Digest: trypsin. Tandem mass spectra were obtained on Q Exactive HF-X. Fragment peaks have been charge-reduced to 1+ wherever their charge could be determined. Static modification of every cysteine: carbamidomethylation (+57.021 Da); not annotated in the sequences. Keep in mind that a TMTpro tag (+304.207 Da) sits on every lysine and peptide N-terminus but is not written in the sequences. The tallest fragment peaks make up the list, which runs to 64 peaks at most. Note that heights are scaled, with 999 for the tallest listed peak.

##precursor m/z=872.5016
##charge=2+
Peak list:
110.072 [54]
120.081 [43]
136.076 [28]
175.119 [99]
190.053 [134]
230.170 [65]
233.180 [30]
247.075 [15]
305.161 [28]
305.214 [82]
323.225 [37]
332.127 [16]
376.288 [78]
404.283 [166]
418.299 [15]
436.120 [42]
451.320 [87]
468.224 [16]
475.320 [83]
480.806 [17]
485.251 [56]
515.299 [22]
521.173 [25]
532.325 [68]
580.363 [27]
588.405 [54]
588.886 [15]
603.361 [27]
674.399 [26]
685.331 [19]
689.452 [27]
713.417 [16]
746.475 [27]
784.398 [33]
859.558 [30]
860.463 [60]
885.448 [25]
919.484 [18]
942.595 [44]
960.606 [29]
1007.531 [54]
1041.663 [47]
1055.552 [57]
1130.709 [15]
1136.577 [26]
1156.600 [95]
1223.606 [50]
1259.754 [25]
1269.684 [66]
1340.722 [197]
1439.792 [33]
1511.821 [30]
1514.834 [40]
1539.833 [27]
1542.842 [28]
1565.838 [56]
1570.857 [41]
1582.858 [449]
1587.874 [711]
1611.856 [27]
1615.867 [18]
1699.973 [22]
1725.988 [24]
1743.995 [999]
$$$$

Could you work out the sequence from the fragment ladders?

The 2+ precursor at m/z 872.5016 corresponds to a neutral mass of 1742.989 Da.

Reading the y ions from the C-terminus, with water plus a proton (19.018) as the start:
y1 175.119: +156.101 = R
y3 485.251: +310.132 = a gap that could be F + Y
y5 685.331: +200.080 = a gap that could be A + E
y6 784.398: +99.067 = V
y7 885.448: +101.050 = T
y9 1055.552: +170.104 = a gap that could be A + V, or G + L/I
y10 1156.600: +101.048 = T
y11 1269.684: +113.084 = L/I
y12 1340.722: +71.038 = A
Step from the last y ion to MH+: 403.27 = V with the terminal +304.21

b series read N-terminus first; origin at a proton (1.007):
b1 404.283: +403.276 = V with the terminal +304.21
b2 475.320: +71.037 = A
b3 588.405: +113.085 = L/I
b4 689.452: +101.047 = T
b5 746.475: +57.023 = G
b6 859.558: +113.083 = L/I
b7 960.606: +101.048 = T
b9 1130.709: +170.103 = a gap that could be A + V, or G + L/I
b10 1259.754: +129.045 = E
(MH+ - H2O) less the final b ion: 466.23 = residues not identified by this step

Between the cleavages of b 1130.709 and y 685.331, by the precursor mass: 71.04 = A

Reading, N- to C-terminus: VALTGLTVAE[310.132 Da]R (unresolved stretches are given as masses). L = Leu or Ile.

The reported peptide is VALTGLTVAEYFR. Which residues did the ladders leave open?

YF accounts for the 310.132 gap (calc. 310.132).
The whole peptide comes to 1742.989 Da, against 1742.989 measured.

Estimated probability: 99%
What each peak is: {"parent": 1743.995, "y12": 1340.722, "b1": 404.283, "y1": 175.119, "y10": 1156.600, "b2": 475.320, "cleaved tag": 305.214, "a1": 376.288, "y11": 1269.684, "y9": 1055.552, "y3": 485.251, "b3": 588.405, "b8-H2O": 1041.663, "b7-H2O": 942.595, "Imm-F": 120.081, "y6": 784.398, "b6": 859.558, "b7": 960.606, "y2-NH3": 305.161, "Imm-Y": 136.076, "b5": 746.475, "b4": 689.452, "y7": 885.448, "b10": 1259.754, "y5": 685.331, "y3-NH3": 468.224, "b9": 1130.709}